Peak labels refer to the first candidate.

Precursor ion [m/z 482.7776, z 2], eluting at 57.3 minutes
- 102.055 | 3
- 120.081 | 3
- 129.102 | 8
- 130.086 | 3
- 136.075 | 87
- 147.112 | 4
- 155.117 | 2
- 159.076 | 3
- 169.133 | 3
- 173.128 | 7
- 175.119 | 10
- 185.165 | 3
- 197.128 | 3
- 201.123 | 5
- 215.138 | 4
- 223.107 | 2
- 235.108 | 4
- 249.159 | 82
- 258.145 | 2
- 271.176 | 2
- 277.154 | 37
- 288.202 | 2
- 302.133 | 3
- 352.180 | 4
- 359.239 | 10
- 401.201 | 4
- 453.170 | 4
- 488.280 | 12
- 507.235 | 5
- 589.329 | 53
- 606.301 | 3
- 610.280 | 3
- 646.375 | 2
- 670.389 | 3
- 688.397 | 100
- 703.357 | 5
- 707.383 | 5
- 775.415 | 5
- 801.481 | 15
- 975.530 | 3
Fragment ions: 102.055 is imm E, 136.075 is imm Y, 173.128 is int. VT-CO, 175.119 is y1, 201.123 is int. VT, 249.159 is a2, 271.176 is y2-NH3, 277.154 is b2, 288.202 is y2, 302.133 is int. TEA, 359.239 is y3, 401.201 is int. VTEA, 488.280 is y4, 589.329 is y5, 670.389 is y6-H2O, 688.397 is y6, 801.481 is y7
Peptide call: YLVTEAIR
Estimated confidence: high
Close rivals: none close
PTMs: none
Chemical formula: C44H73N11O13
Precursor error: +1.8 ppm
Matched intensity: 84%
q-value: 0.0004
Organism: Marchantia polymorpha
Order not shown by the fragments: none

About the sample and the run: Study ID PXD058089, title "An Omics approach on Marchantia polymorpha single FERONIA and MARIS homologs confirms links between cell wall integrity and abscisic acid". Organism(s): Marchantia polymorpha. Sample conditions: run type: fraction series; material: thallus with rhizoids; pooled conditions: Tak-1, Tak-2, Mpfer-1, Mpmri-1; extract: strong cation exchange fractionation; fraction: SCX fraction 6. Protease used: trypsin. Fragmentation: HCD; instrument: Q Exactive Plus.